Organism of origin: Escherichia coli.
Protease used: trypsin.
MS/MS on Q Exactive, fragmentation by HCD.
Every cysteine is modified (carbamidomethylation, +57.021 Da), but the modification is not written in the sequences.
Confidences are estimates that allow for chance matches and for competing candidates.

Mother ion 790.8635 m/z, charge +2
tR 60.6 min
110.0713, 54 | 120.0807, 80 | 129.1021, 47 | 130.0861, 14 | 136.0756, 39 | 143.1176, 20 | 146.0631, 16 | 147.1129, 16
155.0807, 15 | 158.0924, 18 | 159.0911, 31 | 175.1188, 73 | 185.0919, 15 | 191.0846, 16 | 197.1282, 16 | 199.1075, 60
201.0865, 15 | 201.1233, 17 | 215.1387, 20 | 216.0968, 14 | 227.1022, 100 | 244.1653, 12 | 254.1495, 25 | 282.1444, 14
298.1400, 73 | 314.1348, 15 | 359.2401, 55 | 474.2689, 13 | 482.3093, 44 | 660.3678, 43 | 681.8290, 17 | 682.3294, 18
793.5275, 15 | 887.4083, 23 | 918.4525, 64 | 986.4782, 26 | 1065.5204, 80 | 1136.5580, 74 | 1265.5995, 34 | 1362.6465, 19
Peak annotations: 175.1188 -> y1 +R; 359.2401 -> y3 +AI; 474.2689 -> y4 +D; 660.3678 -> y6 +SV; 918.4525 -> y8 +EE; 1065.5204 -> y9 +F; 1136.5580 -> y10 +A; 1265.5995 -> y11 +E; 1362.6465 -> y12 +P; 681.8290 -> y12^2+; 158.0924 -> y1-NH3; 191.0846 -> a2; 185.0919 -> internal SP; 199.1075 -> internal PE-CO; 201.0865 -> internal EA; 227.1022 -> internal PE; 298.1400 -> internal PEA; 314.1348 -> internal SPE; 120.0807 -> F immonium; 682.3294 -> y12^2+ 13C
Hits:
  MSPEAFEESVDAIR: confident, 99%
Calculated monoisotopic mass: 1579.7188 Da
Protein match: Uncharacterized protein YecA (yecA, P0AD05)
Position in protein: 159-172
Observed mass: 1579.712 Da
Order not fixed by the main ion series: M1-S2, S9-V10, A12-I13